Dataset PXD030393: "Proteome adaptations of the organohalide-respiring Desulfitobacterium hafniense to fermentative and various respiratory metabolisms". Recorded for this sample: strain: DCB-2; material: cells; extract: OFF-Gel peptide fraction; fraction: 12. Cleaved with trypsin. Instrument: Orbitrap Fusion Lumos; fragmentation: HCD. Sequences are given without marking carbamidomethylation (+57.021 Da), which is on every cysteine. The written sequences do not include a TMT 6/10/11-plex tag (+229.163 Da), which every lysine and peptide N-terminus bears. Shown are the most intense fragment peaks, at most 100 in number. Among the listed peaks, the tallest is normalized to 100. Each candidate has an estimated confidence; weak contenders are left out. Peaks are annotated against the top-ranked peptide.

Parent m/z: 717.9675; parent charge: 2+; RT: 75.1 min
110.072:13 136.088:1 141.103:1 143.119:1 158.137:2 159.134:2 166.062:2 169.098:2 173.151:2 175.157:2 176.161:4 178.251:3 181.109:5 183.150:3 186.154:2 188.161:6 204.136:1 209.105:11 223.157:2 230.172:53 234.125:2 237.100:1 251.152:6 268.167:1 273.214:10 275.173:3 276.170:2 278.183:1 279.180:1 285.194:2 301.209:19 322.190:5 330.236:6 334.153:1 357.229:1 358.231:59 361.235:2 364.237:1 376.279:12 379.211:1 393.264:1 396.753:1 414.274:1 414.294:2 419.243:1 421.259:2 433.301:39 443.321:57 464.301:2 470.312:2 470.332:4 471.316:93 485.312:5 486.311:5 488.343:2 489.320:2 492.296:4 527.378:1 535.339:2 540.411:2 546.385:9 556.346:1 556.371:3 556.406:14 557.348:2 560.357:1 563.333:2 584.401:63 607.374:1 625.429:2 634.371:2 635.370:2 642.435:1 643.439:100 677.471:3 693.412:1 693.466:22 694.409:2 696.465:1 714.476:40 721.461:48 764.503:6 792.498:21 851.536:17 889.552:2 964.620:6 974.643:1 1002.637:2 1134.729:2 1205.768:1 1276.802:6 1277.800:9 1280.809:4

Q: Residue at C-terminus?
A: Lysine, symbol K.

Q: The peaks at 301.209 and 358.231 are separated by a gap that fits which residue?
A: For a gap of 57.022, the match is glycine (G), with residue mass 57.021.

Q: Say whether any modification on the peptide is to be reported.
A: Modifications to report: none.

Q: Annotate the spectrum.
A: 376.279 [y1 +K], 433.301 [y2 +G], 546.385 [y3 +I], 643.439 [y4 +P], 714.476 [y5 +A], 851.536 [y6 +H], 964.620 [y7 +I], 1134.729 [y9 +GI], 301.209 [b1 +A], 358.231 [b2 +G], 471.316 [b3 +I], 584.401 [b4 +I], 721.461 [b5 +H], 361.235 [b5++], 792.498 [b6 +A], 396.753 [b6++], 889.552 [b7 +P], 1002.637 [b8 +I], 625.429 [y4-H2O], 273.214 [a1], 330.236 [a2], 443.321 [a3], 556.406 [a4], 693.466 [a5], 764.503 [a6], 974.643 [a8], 141.103 [internal AP-CO], 169.098 [internal AP], 181.109 [internal HA-CO], 209.105 [internal HA], 223.157 [internal IH-CO], 251.152 [internal IH], 268.167 [internal PIG], 322.190 [internal IHA], 364.237 [internal IIH], 419.243 [internal IHAP], 421.259 [internal GIIH], 110.072 [imm. H], 230.172 [intact tag]

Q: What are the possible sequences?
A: AGIIHAPIGK - 99%

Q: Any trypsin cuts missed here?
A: No site was missed.

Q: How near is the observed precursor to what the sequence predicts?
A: The expected m/z is 717.9635, making the error +5.6 ppm.

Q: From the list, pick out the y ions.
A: y1, y2, y3, y4, y5, y6, y7 and y9.

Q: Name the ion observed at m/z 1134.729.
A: The peak at m/z 1134.729 is y9: the last 9 residues (GIIHAPIGK), charge 1+.